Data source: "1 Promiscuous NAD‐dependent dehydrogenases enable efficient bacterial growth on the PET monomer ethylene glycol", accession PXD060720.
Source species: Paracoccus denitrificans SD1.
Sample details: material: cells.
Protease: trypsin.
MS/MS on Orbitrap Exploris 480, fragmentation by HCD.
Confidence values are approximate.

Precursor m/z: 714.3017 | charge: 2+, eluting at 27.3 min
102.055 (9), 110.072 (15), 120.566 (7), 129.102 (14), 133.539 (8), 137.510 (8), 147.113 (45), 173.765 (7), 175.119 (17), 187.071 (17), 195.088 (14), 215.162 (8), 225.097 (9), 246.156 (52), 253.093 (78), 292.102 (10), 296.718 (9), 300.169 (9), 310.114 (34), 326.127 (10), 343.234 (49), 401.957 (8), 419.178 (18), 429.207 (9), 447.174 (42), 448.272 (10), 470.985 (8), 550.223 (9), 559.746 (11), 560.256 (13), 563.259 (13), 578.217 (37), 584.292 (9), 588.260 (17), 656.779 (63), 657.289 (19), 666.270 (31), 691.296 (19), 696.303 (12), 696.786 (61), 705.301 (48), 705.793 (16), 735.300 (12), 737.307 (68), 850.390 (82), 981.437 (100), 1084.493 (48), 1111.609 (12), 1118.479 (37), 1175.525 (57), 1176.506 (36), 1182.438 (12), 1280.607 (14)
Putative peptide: DHGHMLACGMEAR
Conf.: 90%
From protein: Pyruvate dehydrogenase E1 component subunit alpha (pdhA, A1B8W4)
Explained peaks: 102.055: immonium E | 110.072: immonium H | 175.119: y1 | 195.088: internal-HG | 225.097: a2 | 246.156: y2 | 253.093: b2 | 292.102: b3-H2O | 310.114: b3 | 326.127: internal-GHM | 419.178: a4 | 447.174: b4 | 550.223: a5 | 559.746: y10^2 | 563.259: y5 | 578.217: b5 | 588.260: y11^2 | 666.270: y6 | 691.296: b6 | 705.301: prec-H2O^2 | 705.793: prec-NH3^2 | 737.307: y7 | 850.390: y8 | 981.437: y9 | 1118.479: y10 | 1175.525: y11 | 1182.438: b11
Probably mixed in: DAETDGRLPEPVK/2 at m/z 713.86, with 147.113: y1 | 187.071: b2 | 343.234: y3 | 1084.493: b10 | 1111.609: y10 | 1280.607: b12